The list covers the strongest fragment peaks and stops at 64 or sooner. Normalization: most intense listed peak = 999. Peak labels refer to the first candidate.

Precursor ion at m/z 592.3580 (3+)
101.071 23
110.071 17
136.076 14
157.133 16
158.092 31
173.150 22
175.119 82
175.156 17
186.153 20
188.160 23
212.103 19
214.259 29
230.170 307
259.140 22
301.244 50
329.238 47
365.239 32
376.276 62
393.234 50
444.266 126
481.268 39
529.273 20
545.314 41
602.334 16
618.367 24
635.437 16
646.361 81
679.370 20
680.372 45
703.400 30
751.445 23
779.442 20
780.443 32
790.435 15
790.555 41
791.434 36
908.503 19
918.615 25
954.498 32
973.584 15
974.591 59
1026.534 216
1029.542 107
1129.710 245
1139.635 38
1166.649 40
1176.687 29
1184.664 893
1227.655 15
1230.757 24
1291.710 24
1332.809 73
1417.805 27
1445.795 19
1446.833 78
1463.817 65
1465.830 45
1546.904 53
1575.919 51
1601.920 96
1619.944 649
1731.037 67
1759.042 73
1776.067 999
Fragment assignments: 376.276 [y1 +K[TMT6plex]]; 790.555 [y3 +GK[TMT6plex]]; 918.615 [y4 +Q]; 1129.710 [y6 +PN]; 1230.757 [y7 +T]; 1446.833 [y9 +DT]; 329.238 [b1 +[TMT6plex]-V]; 444.266 [b2 +D]; 545.314 [b3 +T]; 646.361 [b4 +T]; 301.244 [a1]; 618.367 [a4]; 101.071 [imm. Q]; 230.170 [cleaved tag]
Assignment: [TMT6plex]-VDTTPNQGK[TMT6plex]K[TMT6plex], probability 0.90
Mods: a TMT 6/10/11-plex tag on the N-terminus, a TMT 6/10/11-plex tag on K9 and a TMT 6/10/11-plex tag on K10; Theoretical neutral mass: 1774.0557 Da; Mass error: -2.0 ppm; Bonds covered: 7 of 9; From protein: Ribosome-binding protein 1 (RRBP1, Q9P2E9); Protein positions: 272-281

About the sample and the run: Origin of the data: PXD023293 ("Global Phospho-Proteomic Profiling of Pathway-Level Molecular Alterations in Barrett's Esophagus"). Species: Homo sapiens. Recorded for this sample: material: esophageal biopsy; multiplexed: Barrett's esophagus, paired adjacent normal and non-Barrett's control biopsies. Proteins were proteolysed with trypsin. Instrument: Q Exactive HF-X. The software merged each recognised isotope cluster into one peak at charge 1.